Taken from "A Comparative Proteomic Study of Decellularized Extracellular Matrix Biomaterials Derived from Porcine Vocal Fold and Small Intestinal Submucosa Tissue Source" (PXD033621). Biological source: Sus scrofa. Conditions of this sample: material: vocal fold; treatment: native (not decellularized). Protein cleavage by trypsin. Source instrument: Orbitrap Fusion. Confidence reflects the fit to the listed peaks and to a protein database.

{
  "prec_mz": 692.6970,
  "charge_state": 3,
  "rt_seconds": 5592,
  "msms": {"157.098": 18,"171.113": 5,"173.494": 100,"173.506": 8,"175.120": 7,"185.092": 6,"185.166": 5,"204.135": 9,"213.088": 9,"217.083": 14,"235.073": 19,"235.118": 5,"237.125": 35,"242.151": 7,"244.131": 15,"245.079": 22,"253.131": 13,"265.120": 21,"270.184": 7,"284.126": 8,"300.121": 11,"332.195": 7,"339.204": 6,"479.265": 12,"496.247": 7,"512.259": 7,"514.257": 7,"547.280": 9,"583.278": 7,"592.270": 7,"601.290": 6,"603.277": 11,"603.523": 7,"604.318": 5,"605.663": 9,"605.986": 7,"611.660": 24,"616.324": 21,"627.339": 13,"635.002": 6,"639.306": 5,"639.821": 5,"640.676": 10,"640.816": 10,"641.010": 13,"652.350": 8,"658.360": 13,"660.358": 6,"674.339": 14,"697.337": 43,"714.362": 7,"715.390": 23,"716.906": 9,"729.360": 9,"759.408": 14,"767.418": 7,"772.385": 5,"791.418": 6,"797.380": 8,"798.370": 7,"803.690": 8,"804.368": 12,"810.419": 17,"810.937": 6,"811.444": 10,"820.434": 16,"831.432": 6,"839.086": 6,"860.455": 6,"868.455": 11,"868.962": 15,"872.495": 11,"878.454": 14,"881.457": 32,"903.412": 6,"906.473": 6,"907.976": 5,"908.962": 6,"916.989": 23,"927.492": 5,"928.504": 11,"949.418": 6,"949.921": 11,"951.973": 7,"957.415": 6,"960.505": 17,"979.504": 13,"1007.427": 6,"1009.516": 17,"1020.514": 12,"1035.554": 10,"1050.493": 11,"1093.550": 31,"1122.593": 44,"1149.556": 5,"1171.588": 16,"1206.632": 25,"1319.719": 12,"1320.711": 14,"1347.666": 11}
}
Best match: GVSPDSTLLLNTYVHFQGK
Estimated probability: 0.99
Molecular formula: C94H146N24O29
Calculated monoisotopic mass: 2075.0688 Da
Error: +0.2 ppm
Intensity explained: 29%
Bonds covered: 15 of 18
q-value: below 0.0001
Order taken from the database: G1-V2, S6-T7, G18-K19
Peaks accounted for: 204.135 = y2+ +GK, 332.195 = y3+ +Q, 479.265 = y4+ +F, 616.324 = y5+ +H, 715.390 = y6+ +V, 878.454 = y7+ +Y, 979.504 = y8+ +T, 1093.550 = y9+ +N, 547.280 = y9++, 1206.632 = y10+ +L, 1319.719 = y11+ +L, 660.358 = y11++, 716.906 = y12++ +L, 810.937 = y14++ +ST, 868.455 = y15++ +D, 916.989 = y16++ +P, 611.660 = y16+++, 960.505 = y17++ +S, 157.098 = b2+ +GV, 244.131 = b3+ +S, 907.976 = y16-H2O++, 300.121 = int(SPD), 514.257 = int(PDSTL), 627.339 = int(PDSTLL), 811.444 = y14++ M+1, 868.962 = y15++ M+1